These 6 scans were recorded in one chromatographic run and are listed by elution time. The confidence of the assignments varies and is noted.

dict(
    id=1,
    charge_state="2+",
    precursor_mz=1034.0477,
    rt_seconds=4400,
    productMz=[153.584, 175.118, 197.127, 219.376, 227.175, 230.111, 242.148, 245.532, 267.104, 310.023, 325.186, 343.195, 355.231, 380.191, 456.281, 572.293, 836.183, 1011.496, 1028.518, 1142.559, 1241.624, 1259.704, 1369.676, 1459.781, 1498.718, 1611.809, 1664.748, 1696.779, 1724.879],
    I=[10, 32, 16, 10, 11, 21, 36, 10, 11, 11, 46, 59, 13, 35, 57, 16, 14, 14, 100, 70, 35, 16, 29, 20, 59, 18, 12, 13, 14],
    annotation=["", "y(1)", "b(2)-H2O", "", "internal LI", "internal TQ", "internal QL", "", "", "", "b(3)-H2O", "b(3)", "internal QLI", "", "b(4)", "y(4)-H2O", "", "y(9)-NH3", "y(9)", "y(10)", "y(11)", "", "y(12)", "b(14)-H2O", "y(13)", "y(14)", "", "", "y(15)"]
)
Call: ITQLIEQVNPGGQVW[Oxidation]NVR
ID confidence: speculative
Lower-ranked matches: ITQLIEQVNP[Oxidation]GGQVWNVR - speculative
Localization is not certain.

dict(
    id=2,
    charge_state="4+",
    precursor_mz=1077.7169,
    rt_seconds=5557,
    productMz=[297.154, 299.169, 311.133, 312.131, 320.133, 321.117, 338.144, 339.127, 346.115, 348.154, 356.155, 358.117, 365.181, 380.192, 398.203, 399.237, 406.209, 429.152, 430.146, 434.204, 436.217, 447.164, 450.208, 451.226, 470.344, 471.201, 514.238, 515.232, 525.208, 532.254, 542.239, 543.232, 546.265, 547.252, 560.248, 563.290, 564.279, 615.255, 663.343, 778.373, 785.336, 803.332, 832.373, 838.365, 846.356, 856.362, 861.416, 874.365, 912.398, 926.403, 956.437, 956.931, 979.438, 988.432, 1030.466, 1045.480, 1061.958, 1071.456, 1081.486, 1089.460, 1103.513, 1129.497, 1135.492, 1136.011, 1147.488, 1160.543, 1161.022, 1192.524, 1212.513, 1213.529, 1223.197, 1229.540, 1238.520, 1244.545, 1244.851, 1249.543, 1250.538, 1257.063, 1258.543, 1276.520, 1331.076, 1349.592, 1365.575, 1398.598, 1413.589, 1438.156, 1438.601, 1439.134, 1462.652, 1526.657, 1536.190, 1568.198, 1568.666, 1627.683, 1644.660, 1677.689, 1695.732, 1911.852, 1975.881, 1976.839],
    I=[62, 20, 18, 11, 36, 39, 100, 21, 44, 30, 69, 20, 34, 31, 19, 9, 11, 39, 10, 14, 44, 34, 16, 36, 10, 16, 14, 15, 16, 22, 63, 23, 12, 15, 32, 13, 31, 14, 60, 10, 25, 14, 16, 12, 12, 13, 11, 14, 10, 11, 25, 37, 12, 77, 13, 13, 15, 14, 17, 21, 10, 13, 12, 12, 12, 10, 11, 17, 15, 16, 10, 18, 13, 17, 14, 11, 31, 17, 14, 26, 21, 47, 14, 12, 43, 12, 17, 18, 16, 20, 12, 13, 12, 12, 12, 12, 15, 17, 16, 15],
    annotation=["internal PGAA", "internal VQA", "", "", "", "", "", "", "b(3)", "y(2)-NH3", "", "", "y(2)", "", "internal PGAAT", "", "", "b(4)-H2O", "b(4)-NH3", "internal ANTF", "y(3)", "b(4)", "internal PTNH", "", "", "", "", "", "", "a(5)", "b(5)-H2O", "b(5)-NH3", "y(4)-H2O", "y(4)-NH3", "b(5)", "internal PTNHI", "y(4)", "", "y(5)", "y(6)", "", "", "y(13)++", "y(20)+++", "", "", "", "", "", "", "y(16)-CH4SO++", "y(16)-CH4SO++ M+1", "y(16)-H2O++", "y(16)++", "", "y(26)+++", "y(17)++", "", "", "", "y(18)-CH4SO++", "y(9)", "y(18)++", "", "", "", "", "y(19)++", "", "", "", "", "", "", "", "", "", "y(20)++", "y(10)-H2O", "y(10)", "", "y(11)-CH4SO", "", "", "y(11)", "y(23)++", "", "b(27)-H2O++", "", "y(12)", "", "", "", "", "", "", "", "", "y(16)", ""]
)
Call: ANC[Carbamidomethyl]TLPGAATGC[Carbamidomethyl]STANTFENFFPTNHIHM[Oxidation]GYMDVQAW[Dioxidation]K
ID confidence: good
Lower-ranked matches: ANC[Carbamidomethyl]TLPGAATGC[Carbamidomethyl]STANTFENFFPTNHIHMGYM[Oxidation]DVQAW[Dioxidation]K - speculative
Localization is not certain.

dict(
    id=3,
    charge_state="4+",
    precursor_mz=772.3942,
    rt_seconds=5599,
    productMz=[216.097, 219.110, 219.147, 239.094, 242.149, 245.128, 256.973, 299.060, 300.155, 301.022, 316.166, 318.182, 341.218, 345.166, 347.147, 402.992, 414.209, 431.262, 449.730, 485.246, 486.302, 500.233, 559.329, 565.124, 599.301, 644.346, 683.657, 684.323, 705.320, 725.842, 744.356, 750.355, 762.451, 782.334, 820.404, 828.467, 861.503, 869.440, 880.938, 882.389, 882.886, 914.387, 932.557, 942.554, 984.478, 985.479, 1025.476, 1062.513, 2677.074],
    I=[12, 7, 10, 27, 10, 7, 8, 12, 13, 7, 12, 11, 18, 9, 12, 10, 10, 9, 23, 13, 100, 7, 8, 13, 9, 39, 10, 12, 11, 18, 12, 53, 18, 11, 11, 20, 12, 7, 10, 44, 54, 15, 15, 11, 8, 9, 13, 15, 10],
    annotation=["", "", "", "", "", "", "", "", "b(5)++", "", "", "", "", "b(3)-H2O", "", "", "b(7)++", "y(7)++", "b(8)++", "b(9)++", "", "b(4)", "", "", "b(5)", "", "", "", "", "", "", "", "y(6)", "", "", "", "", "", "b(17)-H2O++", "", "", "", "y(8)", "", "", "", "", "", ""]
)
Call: HPQHVVEAALAGGHIC[Carbamidomethyl]TMPFAVFQQLVK selected as M+1
ID confidence: good

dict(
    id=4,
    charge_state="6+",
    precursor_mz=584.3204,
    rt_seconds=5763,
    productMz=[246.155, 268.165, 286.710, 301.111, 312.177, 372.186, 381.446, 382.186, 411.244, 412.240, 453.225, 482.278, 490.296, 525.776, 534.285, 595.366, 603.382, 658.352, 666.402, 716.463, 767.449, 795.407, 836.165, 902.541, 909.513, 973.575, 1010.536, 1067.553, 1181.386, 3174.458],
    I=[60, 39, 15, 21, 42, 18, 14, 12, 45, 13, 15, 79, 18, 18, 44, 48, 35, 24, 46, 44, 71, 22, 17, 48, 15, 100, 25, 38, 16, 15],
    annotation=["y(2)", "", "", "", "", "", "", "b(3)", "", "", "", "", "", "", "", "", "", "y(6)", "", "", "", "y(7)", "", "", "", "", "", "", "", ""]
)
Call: MHLIPLALLVTPNVHEAQQLSGVEIHSLPDAR selected as M+2
ID confidence: tentative

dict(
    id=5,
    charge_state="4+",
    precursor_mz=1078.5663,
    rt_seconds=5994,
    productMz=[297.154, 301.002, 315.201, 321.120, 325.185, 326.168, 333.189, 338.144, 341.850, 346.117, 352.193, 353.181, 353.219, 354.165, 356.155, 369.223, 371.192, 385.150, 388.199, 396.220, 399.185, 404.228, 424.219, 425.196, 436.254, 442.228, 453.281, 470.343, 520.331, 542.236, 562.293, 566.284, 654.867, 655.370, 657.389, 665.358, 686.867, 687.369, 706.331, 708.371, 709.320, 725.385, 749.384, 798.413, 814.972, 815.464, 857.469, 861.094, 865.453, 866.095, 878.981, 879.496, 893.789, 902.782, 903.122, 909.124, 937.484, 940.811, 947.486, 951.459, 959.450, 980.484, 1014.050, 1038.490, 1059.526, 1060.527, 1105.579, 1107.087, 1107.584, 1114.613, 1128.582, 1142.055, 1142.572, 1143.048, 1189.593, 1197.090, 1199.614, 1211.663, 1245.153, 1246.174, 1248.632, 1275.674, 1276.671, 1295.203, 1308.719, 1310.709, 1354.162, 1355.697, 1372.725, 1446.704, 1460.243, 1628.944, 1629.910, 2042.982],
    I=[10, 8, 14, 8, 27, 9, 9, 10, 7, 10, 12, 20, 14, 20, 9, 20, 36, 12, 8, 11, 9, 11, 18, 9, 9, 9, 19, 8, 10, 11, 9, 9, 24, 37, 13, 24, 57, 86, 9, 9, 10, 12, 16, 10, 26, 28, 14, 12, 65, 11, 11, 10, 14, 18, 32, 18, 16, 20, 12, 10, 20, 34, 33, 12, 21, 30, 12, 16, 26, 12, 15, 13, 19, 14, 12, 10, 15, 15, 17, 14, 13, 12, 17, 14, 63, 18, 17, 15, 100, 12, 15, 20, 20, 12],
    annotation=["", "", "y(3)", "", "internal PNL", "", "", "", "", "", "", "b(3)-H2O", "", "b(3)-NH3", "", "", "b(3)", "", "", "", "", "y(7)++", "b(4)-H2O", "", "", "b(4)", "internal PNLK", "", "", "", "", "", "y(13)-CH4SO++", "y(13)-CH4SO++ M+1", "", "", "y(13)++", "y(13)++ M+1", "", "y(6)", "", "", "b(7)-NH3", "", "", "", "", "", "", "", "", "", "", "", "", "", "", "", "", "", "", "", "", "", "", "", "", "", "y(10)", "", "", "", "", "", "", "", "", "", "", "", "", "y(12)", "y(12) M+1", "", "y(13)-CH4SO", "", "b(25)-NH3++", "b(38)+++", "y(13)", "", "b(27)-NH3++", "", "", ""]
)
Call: QEIAPNLKPGSYLAFGHGFNIHFGQIVPPASVNVFM[Oxidation]VAPK selected as M+3
ID confidence: fair
Lower-ranked matches: QEIAPNLKPGSYLAFGHGFN[Deamidated]IHFGQIVPPASVNVFM[Oxidation]VAPK selected as M+2 - speculative; QEIAPN[Deamidated]LKPGSYLAFGHGFNIHFGQIVPPASVNVFM[Oxidation]VAPK selected as M+2 - speculative
The extra dalton could be deamidation or an isotope peak.

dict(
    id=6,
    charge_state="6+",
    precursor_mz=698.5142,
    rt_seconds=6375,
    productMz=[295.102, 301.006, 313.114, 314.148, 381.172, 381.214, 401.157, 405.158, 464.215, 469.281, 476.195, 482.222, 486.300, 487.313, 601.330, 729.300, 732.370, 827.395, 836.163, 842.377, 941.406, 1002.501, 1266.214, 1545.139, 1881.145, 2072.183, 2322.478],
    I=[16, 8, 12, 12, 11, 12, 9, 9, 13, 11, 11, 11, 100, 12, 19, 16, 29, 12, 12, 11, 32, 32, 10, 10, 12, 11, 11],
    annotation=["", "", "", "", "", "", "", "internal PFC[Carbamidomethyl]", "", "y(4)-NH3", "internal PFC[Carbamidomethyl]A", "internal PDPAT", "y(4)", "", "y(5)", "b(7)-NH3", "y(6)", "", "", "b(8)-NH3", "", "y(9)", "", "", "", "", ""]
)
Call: AINNSDMLVVPDPATAC[Carbamidomethyl]LDPFC[Carbamidomethyl]AVPTLSLVGNVMDPITR selected as M+2
ID confidence: tentative

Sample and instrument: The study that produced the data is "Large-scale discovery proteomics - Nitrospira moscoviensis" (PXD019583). The sample was prepared from Nitrospira moscoviensis. Recorded for this sample: run type: fraction series; strain: M-1; genome: NZ_CP011801.1; material: cells; medium: NOB mineral salts medium with nitrite; setting: membrane bioreactor, steady state; extract: soluble protein fraction, high pH reversed-phase fractionated; fraction: high pH fraction 8. Digest: trypsin. MS instrument: Q Exactive.